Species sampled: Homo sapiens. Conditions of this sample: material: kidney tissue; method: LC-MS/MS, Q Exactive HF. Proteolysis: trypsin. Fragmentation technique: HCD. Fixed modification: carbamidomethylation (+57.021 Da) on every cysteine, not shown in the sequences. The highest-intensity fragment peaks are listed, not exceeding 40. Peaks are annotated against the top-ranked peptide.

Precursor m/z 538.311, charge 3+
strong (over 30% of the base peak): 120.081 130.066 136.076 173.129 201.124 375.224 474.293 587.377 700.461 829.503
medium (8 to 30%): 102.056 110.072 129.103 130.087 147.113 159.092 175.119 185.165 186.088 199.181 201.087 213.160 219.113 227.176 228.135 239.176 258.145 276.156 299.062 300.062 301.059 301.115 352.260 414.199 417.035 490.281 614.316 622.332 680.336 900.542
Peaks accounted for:
ion	m/z
y1	147.113
y2	276.156
y3	375.224
y4	474.293
y5	587.377
y6	700.461
y7	829.503
y8	900.542
b2	201.124
b6	614.316
y1-H2O	129.103
y1-NH3	130.087
y2-H2O	258.145
a2	173.129
int. LV-CO	185.165
int. NA	186.088
int. IL-CO	199.181
int. AE	201.087
int. LV	213.160
int. IL	227.176
int. LN	228.135
int. NAD	301.115
int. LNAD	414.199
Imm-E	102.056
Match: SILNADVAELLVVEK
Assignment confidence: 99%
Could also be: none
Modified residues: none
Calculated mass: 1611.9083 Da
Intensity explained: 66%
Bond coverage: 10 of 14
Protein: Dimethyladenosine transferase 1, mitochondrial (TFB1M, Q8WVM0)
Position in protein: 72-86
Precursor neutral mass: 1611.911 Da